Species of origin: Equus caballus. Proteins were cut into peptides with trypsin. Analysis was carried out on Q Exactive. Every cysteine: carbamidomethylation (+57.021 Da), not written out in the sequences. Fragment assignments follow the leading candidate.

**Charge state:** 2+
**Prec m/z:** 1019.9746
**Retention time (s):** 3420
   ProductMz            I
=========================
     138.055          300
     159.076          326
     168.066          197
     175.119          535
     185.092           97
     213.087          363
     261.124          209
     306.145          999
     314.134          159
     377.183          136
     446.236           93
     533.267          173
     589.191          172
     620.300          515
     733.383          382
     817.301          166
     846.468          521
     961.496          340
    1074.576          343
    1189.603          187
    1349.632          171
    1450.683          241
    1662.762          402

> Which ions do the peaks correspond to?
mz,ion
175.119,y1 +R
446.236,y4 +GVD
533.267,y5 +S
620.300,y6 +S
733.383,y7 +L
846.468,y8 +L
961.496,y9 +D
1074.576,y10 +L
1189.603,y11 +D
1349.632,y12 +C
1450.683,y13 +T
1662.762,y15 +PD
159.076,b2 +TG
306.145,b3 +F
377.183,b4 +A
185.092,int(PD-CO)
213.087,int(PD)
314.134,int(PDT)
589.191,int(PDTCD)

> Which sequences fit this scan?
TGFAPDTCDLDLLSSGVDR
Chance of being right: 99%
Not ruled out: n/a